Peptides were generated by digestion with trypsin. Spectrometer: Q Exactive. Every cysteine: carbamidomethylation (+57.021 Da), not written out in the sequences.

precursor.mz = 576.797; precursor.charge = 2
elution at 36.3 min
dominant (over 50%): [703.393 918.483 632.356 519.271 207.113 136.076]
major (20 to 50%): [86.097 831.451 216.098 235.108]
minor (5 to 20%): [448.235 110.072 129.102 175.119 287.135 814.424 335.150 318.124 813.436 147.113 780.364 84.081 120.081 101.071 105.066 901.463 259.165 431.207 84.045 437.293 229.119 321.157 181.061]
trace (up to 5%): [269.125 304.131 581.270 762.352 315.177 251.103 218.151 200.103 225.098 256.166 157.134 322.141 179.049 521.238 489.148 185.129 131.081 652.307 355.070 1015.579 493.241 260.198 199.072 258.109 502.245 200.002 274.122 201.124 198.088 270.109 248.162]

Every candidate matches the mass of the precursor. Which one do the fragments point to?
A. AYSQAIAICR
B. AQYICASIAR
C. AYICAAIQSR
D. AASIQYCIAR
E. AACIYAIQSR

Candidate A.

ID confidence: firm
Peak labels: 175.119 (y1); 335.150 (y2); 448.235 (y3); 519.271 (y4); 632.356 (y5); 703.393 (y6); 831.451 (y7); 918.483 (y8); 235.108 (b2); 322.141 (b3); 521.238 (b5); 318.124 (y2-NH3); 431.207 (y3-NH3); 502.245 (y4-NH3); 814.424 (y7-NH3); 901.463 (y8-NH3); 304.131 (b3-H2O); 207.113 (a2); 493.241 (a5); 157.134 (internal-AI-CO); 185.129 (internal-AI); 198.088 (internal-SQ-H2O); 200.103 (internal-QA); 216.098 (internal-SQ); 251.103 (internal-YS); 256.166 (internal-AIA); 269.125 (internal-SQA-H2O); 274.122 (internal-IC); 287.135 (internal-SQA); 84.045 (immonium Q-NH3); 86.097 (immonium L/I); 101.071 (immonium Q); 136.076 (immonium Y)
Further peaks fit a co-eluting peptide: HSQDIAQILK [z=2] - 147.113 (y1); 225.098 (b2); 260.198 (y2); 581.270 (b5); 652.307 (b6); 780.364 (b7); 1015.579 (y9)